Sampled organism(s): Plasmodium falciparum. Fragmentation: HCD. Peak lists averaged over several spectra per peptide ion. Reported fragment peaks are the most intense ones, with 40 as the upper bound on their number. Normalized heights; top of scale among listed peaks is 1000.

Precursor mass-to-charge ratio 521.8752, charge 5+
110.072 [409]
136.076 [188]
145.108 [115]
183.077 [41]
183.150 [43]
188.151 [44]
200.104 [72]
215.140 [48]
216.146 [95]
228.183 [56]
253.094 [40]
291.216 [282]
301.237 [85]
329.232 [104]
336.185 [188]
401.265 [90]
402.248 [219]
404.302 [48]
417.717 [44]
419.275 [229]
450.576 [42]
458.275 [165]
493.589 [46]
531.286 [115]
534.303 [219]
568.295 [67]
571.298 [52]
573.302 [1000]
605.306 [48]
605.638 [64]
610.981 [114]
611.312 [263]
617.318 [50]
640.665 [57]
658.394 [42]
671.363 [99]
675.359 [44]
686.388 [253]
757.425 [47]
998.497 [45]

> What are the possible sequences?
1. (+144.10)-ALEDLAQELEK(+144.10)ENYHDQK(+144.10) | very strong, 99%

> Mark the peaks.
110.072 Imm-H, 136.076 Imm-Y, 145.108 tag ion, 188.151 a1, 200.104 AQ internal, 216.146 b1, 253.094 HD internal, 291.216 y1, 301.237 a2, 329.232 b2, 336.185 y4++, 401.265 y2-H2O, 402.248 y2-NH3, 417.717 y5++, 419.275 y2, 450.576 y8+++, 458.275 b3, 493.589 y9+++, 531.286 y10+++, 534.303 y3, 573.302 b4, 640.665 y13+++, 658.394 a5, 671.363 y4, 675.359 y8++, 686.388 b5, 757.425 b6

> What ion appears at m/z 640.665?
m/z 640.665: y13+++, the last 13 residues (AQELEKENYHDQK), charge 3+.

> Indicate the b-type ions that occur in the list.
b1, b2, b3, b4, b5 and b6.